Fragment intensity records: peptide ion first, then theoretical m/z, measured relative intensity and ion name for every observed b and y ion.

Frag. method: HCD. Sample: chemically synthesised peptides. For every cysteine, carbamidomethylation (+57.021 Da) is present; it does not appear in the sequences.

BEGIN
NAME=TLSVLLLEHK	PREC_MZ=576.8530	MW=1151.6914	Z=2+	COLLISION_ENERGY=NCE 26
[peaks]
#1 147.1128|6% (y1)
#2 215.1390|69% (b2)
#3 284.1717|23% (y2)
#4 302.1711|19% (b3)
#5 376.7369|4% (y6++)
#6 401.2395|6% (b4)
#7 413.2143|11% (y3)
#8 426.2711|3% (y7++)
#9 469.7871|54% (y8++)
#10 514.3235|6% (b5)
#11 526.2984|22% (y4)
#12 627.4076|3% (b6)
#13 639.3824|32% (y5)
#14 752.4665|42% (y6)
#15 851.5349|17% (y7)
#16 938.5670|100% (y8)
#17 1006.5931|2% (b9)
END

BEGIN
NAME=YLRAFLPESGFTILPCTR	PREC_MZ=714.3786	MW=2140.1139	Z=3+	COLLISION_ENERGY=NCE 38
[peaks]
#1 175.1190|24% (y1)
#2 267.1287|10% (y4++)
#3 276.1666|7% (y2)
#4 433.2558|5% (b3)
#5 436.1973|7% (y3)
#6 533.2501|100% (y4)
#7 646.3341|56% (y5)
#8 651.3613|16% (b5)
#9 748.4008|2% (b13++)
#10 759.4182|38% (y6)
#11 764.4454|59% (b6)
#12 860.4658|36% (y7)
#13 990.5407|19% (b8)
#14 1007.5342|3% (y8)
#15 1064.5558|8% (y9)
#16 1077.5728|8% (b9)
#17 1134.5942|24% (b10)
#18 1151.5878|6% (y10)
#19 1281.6626|3% (b11)
#20 1382.7103|3% (b12)
END

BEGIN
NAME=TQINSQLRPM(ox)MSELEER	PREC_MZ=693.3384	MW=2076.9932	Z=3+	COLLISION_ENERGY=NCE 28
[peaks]
#1 175.1190|3% (y1)
#2 230.1135|58% (b2)
#3 304.1616|6% (y2)
#4 343.1976|8% (b3)
#5 569.2494|3% (y9++)
#6 647.2999|10% (y10++)
#7 703.8420|14% (y11++)
#8 762.3629|1% (y6)
#9 767.8713|9% (y12++)
#10 811.3873|22% (y13++)
#11 868.4088|63% (y14++)
#12 924.9507|100% (y15++)
#13 988.9800|1% (y16++)
#14 1137.4915|3% (y9)
END

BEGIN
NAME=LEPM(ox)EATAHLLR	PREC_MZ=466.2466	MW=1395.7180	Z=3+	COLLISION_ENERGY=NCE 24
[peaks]
#1 243.1339|19% (b2)
#2 401.2871|1% (y3)
#3 455.7589|1% (y8++)
#4 529.2766|3% (y9++)
#5 538.3460|1% (y4)
#6 577.8030|100% (y10++)
#7 710.4308|1% (y6)
#8 781.4679|1% (y7)
#9 910.5105|2% (y8)
END